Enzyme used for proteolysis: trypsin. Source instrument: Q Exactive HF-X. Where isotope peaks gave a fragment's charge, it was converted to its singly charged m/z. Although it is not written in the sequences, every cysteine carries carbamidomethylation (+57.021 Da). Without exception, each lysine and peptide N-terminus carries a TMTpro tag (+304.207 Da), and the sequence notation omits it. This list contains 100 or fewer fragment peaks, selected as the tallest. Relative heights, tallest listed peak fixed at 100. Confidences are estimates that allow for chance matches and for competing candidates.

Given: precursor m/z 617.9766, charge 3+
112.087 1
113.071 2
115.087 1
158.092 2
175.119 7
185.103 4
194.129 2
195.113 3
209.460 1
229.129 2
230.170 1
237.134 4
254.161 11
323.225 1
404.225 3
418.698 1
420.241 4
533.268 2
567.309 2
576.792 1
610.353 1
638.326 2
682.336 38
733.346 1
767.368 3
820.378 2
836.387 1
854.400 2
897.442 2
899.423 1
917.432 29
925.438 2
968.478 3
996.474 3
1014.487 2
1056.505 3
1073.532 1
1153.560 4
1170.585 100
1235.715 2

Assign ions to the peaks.
- y(1) +R, 175.12
- y(4) +SAA, 404.23
- y(5) +E, 533.27
- y(7) +AE, 733.35
- y(8) +S, 820.38
- y(9) +P, 917.43
- y(10) +R, 1073.53
- y(11) +P, 1170.59
- b(1) +D, 420.24
- b(2) +F, 567.31
- b(3) +D, 682.34
- y(1)-NH3, 158.09
- y(2)-NH3, 229.13
- y(9)-H2O, 899.42
- y(10)-NH3, 1056.51
- y(11)-NH3, 1153.56
- y(11)-H2O^2+, 576.79
- PR internal, 254.16
- PRPSAE internal, 638.33
- imm(R-NH3), 112.09

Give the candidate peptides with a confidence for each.
DFDPRPSAEESAAR 99%

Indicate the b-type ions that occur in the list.
b1, b2 and b3.

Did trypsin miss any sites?
Missed cleavages: none.